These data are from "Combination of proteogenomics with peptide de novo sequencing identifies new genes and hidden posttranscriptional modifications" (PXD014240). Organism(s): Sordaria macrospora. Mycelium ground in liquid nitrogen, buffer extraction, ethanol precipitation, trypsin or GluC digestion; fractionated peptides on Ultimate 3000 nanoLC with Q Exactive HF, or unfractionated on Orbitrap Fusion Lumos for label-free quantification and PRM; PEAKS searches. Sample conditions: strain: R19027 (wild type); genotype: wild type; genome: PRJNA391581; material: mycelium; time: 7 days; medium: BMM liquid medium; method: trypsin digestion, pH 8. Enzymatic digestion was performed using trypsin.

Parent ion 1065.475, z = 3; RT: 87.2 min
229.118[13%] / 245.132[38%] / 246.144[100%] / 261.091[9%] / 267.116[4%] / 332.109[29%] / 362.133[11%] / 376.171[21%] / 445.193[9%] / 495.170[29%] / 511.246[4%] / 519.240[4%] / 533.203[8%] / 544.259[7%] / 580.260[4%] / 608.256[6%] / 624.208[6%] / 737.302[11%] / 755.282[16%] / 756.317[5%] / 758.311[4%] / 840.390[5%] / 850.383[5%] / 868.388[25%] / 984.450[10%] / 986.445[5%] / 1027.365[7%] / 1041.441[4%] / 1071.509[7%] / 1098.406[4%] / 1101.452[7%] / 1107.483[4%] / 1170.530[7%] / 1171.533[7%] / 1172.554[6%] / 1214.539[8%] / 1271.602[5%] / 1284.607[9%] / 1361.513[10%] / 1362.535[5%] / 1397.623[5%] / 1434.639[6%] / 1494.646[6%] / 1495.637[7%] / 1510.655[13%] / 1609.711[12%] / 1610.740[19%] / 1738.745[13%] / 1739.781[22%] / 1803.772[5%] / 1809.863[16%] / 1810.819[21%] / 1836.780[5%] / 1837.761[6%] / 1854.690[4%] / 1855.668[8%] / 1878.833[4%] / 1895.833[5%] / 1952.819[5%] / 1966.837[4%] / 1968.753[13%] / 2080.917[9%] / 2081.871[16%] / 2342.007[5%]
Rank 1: IMMYSEILDYHNVEASGQMEYSEDIVQ (90%)
Chemical formula: C138H208N32O49S3 | Order not shown by the fragments: I1-M2, Y4-I7, D9-N12, E14-E20, Y21-I25, V26-Q27
Marked peaks: [(229.118, "y2-NH3"), (245.132, "b2"), (246.144, "y2"), (261.091, "int(ME)"), (332.109, "int(SED)"), (376.171, "b3"), (445.193, "int(SEDI)"), (495.170, "int(YSED)"), (608.256, "b5-H2O"), (737.302, "b6-H2O"), (850.383, "b7-H2O"), (868.388, "b7"), (1041.441, "y18-NH3++"), (1107.483, "y19++"), (1171.533, "b20++"), (1510.655, "b12"), (1609.711, "b13"), (1878.833, "b16-H2O"), (2080.917, "y18-H2O"), (2081.871, "y18-NH3"), (2342.007, "b20")]